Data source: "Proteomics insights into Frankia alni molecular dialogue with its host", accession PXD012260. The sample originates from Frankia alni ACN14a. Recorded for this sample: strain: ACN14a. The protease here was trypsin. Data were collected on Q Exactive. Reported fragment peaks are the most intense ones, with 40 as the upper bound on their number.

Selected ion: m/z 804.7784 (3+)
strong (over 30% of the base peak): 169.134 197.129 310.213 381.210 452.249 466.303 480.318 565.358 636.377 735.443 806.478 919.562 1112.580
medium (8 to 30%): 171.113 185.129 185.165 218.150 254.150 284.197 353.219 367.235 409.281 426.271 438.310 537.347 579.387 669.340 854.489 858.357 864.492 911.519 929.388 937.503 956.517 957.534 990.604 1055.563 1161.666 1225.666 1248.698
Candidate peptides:
  GVPVLVAVENDASGNALAVALAYAK: 99%
Mods: none
Chemical formula: C108H178N28O34
Precursor error: +3.0 ppm
Bonds covered: 13 of 24
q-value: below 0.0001
Organism: Frankia alni
Precursor neutral mass: 2411.313 Da
Ions assigned:
169.134,internal VP-CO
171.113,internal VA
185.129,internal AL
197.129,internal VP
218.150,y2
254.150,b3
284.197,internal LVA
310.213,internal PVL
353.219,b4
381.210,y3
409.281,internal VPVL
438.310,a5
452.249,y4
466.303,b5
480.318,internal PVLVA
579.387,internal PVLVAV
636.377,y6
735.443,y7
806.478,y8
919.562,y9
990.604,y10
1161.666,y12
1248.698,y13